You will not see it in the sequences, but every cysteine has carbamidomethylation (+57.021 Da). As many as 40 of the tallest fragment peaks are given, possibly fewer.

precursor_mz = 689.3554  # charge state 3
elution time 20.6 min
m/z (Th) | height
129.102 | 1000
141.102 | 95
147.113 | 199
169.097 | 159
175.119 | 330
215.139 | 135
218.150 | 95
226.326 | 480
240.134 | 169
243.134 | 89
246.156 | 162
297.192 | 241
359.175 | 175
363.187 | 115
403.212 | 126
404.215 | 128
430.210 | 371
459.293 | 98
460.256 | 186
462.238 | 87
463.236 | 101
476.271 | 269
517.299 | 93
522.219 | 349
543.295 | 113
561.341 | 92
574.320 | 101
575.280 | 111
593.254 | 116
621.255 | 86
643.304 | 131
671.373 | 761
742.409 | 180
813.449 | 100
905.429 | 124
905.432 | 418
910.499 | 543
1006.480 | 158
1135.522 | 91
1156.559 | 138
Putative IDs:
  KDAQAEKQEQPAAPGPATTK, probability 0.90
PTMs: none
Formula: C87H144N26O32
Calculated monoisotopic mass: 2065.0440 Da
Explained intensity: 40%
Species: Rattus norvegicus
Residues the ladder does not order: K1-E6, K7-Q10, P16-T19
Labelled peaks:
y1-H2O	129.102
y1	147.113
internal PAA	240.134
y5	517.299
y6	574.320
b6	643.304
y7	671.373
y8	742.409
y9	813.449
y10	910.499
b10	1156.559

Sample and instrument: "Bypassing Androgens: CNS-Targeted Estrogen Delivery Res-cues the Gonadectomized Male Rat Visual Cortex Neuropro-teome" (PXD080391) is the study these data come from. Taxon: Rattus norvegicus. Sample conditions: strain: Brown Norway; material: visual cortex. Digestion: trypsin. The instrument was Orbitrap Exploris 480.